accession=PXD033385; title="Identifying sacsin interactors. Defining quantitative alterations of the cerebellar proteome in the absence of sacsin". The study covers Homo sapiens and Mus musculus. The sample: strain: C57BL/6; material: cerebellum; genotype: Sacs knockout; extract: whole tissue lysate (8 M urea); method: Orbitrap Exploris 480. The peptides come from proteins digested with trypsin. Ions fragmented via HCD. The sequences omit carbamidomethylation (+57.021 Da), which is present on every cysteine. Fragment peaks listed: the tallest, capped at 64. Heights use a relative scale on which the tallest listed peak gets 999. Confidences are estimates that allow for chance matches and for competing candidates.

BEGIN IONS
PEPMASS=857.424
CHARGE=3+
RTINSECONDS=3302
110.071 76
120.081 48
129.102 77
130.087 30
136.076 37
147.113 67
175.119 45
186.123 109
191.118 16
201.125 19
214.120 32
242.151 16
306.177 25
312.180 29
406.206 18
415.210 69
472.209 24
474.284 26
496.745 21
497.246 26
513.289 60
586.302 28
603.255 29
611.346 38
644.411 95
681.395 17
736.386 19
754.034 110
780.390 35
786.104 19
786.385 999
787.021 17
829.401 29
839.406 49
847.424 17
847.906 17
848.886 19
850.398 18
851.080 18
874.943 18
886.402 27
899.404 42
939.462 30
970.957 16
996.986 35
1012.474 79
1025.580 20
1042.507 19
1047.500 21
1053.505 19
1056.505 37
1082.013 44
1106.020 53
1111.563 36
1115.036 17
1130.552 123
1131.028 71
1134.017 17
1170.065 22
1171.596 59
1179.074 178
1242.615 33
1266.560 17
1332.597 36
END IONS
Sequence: NVPPGLDEYNPFSDSRTPPPGSVK (99%)
Modifications: none | Elemental formula: C114H172N30O38 | Calculated monoisotopic mass: 2569.2449 Da | Share of listed intensity explained: 61% | Bonds covered: 12 of 23 | Protein match: Secretory carrier-associated membrane protein 1 (Scamp1, Q8K021) | Residues: 29-52 | Taxon: Mus musculus | Measured neutral mass: 2569.250 Da | Residues whose order the peaks leave open: N1-V2, Y9-N10, P11-D14, S15-T17, P20-V23
Assignments:
147.113  y1
681.395  y7
1025.580  y10
513.289  y10++
736.386  y14++
874.943  y16++
939.462  y17++
996.986  y18++
1053.505  y19++
1082.013  y20++
1130.552  y21++
754.034  y21+++
1179.074  y22++
786.385  y22+++
214.120  b2
1042.507  b19++
129.102  y1-H2O
130.087  y1-NH3
1170.065  y22-H2O++
886.402  b16-NH3++
186.123  a2
120.081  Imm-F
136.076  Imm-Y